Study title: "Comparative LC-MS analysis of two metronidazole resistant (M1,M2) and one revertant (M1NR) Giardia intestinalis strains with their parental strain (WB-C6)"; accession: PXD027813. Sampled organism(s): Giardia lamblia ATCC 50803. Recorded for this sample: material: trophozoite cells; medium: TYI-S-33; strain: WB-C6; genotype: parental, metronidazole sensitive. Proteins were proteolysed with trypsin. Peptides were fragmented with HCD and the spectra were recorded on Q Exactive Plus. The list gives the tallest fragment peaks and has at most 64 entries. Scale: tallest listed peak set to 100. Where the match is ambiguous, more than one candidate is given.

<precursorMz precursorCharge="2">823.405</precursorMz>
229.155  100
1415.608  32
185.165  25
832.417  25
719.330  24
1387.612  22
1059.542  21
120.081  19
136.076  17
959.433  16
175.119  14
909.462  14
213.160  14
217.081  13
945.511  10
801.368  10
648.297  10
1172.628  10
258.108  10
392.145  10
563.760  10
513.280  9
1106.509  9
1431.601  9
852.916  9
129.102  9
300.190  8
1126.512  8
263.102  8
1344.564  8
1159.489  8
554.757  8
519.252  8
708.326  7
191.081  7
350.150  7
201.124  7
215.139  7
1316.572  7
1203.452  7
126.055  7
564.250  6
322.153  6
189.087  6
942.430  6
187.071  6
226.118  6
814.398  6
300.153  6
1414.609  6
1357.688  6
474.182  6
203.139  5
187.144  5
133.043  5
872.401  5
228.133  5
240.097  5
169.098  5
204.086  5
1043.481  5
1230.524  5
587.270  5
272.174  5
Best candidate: SEEQLNLLAETAGDR
Conf.: 0.99
Mods: none
Elemental formula: C67H112N20O28
Theoretical neutral mass: 1644.7955 Da
Explained intensity: 24%
Bonds covered: 9 of 14
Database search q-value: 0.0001
Organism: Giardia intestinalis
Measured neutral mass: 1644.795 Da
Residues whose order the peaks leave open: S1-E2, E3-Q4, T11-D14
Matched peaks:
| m/z | ion |
|---|---|
| 175.12 | y1 |
| 189.09 | a2 |
| 217.08 | b2 |
| 474.18 | b4 |
| 519.25 | y5 |
| 587.27 | b5 |
| 648.30 | y6 |
| 719.33 | y7 |
| 814.40 | b7 |
| 832.42 | y8 |
| 909.46 | b8-H2O |
| 945.51 | y9 |
| 1059.54 | y10 |
| 1172.63 | y11 |